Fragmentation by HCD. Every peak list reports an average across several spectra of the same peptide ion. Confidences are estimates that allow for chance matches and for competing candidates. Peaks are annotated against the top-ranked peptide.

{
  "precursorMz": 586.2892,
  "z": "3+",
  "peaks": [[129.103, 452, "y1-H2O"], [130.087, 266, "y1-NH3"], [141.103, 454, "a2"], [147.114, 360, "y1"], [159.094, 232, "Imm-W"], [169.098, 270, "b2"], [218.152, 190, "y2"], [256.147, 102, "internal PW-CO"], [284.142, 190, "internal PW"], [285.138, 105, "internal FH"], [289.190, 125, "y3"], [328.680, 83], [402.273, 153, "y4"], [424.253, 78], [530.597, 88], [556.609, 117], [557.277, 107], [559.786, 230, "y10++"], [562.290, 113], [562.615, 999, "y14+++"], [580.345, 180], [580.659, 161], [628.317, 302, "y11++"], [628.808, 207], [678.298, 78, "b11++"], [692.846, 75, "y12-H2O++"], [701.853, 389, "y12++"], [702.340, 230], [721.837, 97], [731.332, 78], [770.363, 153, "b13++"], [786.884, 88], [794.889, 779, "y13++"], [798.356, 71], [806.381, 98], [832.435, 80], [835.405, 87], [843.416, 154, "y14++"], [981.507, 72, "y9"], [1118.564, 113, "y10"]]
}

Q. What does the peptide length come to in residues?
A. Length: 15 residues.

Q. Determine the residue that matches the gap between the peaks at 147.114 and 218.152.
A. The separation is 71.038, consistent with alanine (A) at residue mass 71.037.

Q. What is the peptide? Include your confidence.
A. APWFHHQEGKDIAAK plus a sodium ion in place of a proton (+21.982 Da), site not determined 0.99